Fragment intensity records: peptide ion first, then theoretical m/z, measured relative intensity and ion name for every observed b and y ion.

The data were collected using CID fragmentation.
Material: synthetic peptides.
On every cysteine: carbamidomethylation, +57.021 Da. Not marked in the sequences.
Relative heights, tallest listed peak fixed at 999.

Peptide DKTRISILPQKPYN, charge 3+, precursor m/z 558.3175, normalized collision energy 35
173.092	11	b3++
244.129	13	b2+
251.143	5	b4++
261.140	16	y4++
296.124	12	y2+
307.685	19	b5++
325.169	3	y5++
345.177	6	b3+
351.201	36	b6++
373.695	464	y6++
393.177	84	y3+
407.743	158	b7++
430.237	109	y7++
464.285	808	b8++
486.779	12	y8++
501.278	107	b4+
512.811	37	b9++
521.272	103	y4+
530.295	25	y9++
576.840	23	b10++
614.362	78	b5+
640.888	26	b11++
649.330	57	y5+
664.888	26	y11++
689.414	35	b12++
701.394	35	b6+
715.412	206	y12++
746.383	999	y6+
770.946	150	b13++
779.459	15	y13++
814.478	158	b7+
859.467	40	y7+
927.562	266	b8+
972.551	6	y8+
1024.615	1	b9+
1059.583	2	y9+
1152.674	3	b10+
1172.667	1	y10+
1280.769	1	b11+

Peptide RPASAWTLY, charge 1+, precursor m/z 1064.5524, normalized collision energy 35
325.198	11	b3+
396.213	16	y3+
412.230	42	b4+
483.267	62	b5+
582.292	59	y4+
653.329	14	y5+
669.347	71	b6+
740.361	12	y6+
770.394	184	b7+
811.398	118	y7+
883.478	999	b8+
908.451	76	y8+

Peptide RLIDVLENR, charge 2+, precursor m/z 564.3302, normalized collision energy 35
175.119	44	y1+
266.148	1	y4++
270.192	18	b2+
289.162	536	y2+
299.190	2	b5++
315.682	2	y5++
373.196	3	y6++
383.277	61	b3+
418.204	22	y3+
420.253	2	b7++
429.738	2	y7++
477.274	4	b8++
498.303	999	b4+
531.289	40	y4+
597.372	101	b5+
630.357	981	y5+
710.456	174	b6+
745.384	63	y6+
839.499	673	b7+
858.468	64	y7+
953.541	98	b8+
971.552	117	y8+